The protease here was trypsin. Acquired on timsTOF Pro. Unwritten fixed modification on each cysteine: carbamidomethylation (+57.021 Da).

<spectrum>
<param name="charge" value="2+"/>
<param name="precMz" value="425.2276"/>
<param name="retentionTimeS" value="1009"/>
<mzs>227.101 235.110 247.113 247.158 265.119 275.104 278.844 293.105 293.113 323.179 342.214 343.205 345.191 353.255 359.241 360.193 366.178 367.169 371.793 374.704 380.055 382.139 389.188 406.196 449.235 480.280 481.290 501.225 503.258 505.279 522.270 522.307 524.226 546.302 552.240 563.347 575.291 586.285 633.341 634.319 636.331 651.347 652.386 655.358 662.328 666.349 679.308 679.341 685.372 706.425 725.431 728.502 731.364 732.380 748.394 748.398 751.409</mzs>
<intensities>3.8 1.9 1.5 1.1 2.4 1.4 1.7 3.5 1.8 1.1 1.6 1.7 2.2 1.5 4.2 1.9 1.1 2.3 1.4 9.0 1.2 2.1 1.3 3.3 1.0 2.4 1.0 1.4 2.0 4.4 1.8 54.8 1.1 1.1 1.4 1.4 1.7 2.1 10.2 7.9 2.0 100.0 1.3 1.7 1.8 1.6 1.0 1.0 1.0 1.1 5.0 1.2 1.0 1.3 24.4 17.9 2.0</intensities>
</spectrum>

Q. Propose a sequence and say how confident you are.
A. TPEYLAR (99%)

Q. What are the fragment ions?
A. 227.10 = internal PE, 265.12 = internal EY-CO, 275.10 = internal EY-H2O, 293.11 = internal EY, 342.21 = y3-NH3, 359.24 = y3, 374.70 = y6^2, 406.20 = internal EYL, 505.28 = y4-NH3, 522.31 = y4, 586.29 = b5-H2O, 633.34 = y5-H2O, 634.32 = y5-NH3, 651.35 = y5, 748.40 = y6

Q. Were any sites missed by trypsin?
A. There are none.

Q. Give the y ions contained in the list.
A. y3, y4, y5 and y6.

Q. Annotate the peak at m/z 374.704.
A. m/z 374.704 is labelled y6^2, which refers to the last 6 residues (PEYLAR), charge 2+.

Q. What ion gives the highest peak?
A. Identity of m/z 651.347: y5 - the last 5 residues (EYLAR), charge 1+.